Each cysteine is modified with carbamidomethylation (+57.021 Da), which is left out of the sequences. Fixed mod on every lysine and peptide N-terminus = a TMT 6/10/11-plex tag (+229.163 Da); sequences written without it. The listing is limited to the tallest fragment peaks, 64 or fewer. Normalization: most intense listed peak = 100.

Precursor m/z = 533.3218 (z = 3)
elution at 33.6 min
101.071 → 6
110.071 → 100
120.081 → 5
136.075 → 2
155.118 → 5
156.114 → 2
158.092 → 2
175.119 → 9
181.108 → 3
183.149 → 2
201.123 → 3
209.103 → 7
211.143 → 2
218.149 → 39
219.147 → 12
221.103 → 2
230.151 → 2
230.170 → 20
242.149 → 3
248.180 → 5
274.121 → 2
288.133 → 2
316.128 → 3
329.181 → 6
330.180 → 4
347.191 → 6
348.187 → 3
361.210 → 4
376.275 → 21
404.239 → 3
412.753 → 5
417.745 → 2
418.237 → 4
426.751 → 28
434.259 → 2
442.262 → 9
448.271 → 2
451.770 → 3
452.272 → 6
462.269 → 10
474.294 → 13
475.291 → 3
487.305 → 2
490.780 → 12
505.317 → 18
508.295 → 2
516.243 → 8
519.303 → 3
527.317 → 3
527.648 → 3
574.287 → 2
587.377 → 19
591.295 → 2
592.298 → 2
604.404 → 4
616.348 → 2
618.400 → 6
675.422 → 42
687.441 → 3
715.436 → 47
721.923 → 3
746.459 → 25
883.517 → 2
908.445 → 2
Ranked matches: {"MLLQHAGLEK": "confident, 99%"}
Share of listed intensity explained: 70% | Bonds covered: 9 of 9 | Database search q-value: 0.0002 | Organism: Oceanidesulfovibrio marinus | Measured neutral mass: 1596.944 Da | Order not fixed by the main ion series: none
Labelled peaks: 101.071 (Imm-Q), 110.071 (Imm-H), 181.108 (internal-HA-CO), 209.103 (internal-HA), 230.170 (whole tag), 242.149 (internal-LQ), 361.210 (b1), 376.275 (y1), 417.745 (b5-H2O++), 418.237 (b5-NH3++), 426.751 (b5++), 442.262 (y6++), 462.269 (b6++), 474.294 (b2), 487.305 (y2-H2O), 490.780 (b7++), 505.317 (y2), 527.317 (precursor-H2O+++), 527.648 (precursor-NH3+++), 587.377 (b3), 618.400 (y3), 675.422 (y4), 687.441 (a4), 715.436 (b4), 746.459 (y5), 883.517 (y6)

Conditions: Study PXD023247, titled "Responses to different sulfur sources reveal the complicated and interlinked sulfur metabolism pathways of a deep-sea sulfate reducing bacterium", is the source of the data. The biological source of the sample is Oceanidesulfovibrio marinus. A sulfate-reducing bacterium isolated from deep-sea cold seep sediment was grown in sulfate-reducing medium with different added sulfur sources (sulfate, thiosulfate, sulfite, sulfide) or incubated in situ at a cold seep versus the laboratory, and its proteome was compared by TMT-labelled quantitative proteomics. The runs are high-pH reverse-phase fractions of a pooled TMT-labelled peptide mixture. Recorded for this sample: run type: fraction series; strain: CS1; material: cells. Digestion: trypsin. For these measurements the instrument was Q Exactive Plus and fragmentation was done by HCD.